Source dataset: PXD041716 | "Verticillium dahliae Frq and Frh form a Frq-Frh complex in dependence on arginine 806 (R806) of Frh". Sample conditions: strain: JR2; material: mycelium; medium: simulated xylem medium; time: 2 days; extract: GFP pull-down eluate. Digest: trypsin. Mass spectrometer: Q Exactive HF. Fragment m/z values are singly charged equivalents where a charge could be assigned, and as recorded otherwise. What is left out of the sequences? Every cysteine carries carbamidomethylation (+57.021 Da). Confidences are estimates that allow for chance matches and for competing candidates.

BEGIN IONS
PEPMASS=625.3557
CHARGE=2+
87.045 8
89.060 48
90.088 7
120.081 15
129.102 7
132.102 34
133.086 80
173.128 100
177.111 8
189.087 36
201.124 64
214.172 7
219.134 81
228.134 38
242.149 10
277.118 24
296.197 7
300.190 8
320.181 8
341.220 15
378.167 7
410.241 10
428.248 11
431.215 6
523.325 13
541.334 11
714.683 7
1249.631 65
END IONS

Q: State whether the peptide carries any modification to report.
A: No, nothing to report.

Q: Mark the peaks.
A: 132.102 y1; 219.134 y2; 320.181 y3; 201.124 b2; 300.190 b3; 428.248 b4; 541.334 b5; 431.215 y4-H2O; 410.241 b4-H2O; 523.325 b5-H2O; 173.128 a2; 189.087 int(TS); 228.134 int(VQ); 242.149 int(QL); 277.118 int(FE); 341.220 int(IVQ); 378.167 int(FET); 120.081 imm(F)

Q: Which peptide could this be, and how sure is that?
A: {"SIVQLLFETSL": 0.99}

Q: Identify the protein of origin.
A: Histidine kinase/HSP90-like ATPase domain-containing protein (BJF96_g10073, A0AA44W839), residues 635 to 645 (other genes whose proteins hold it: 1).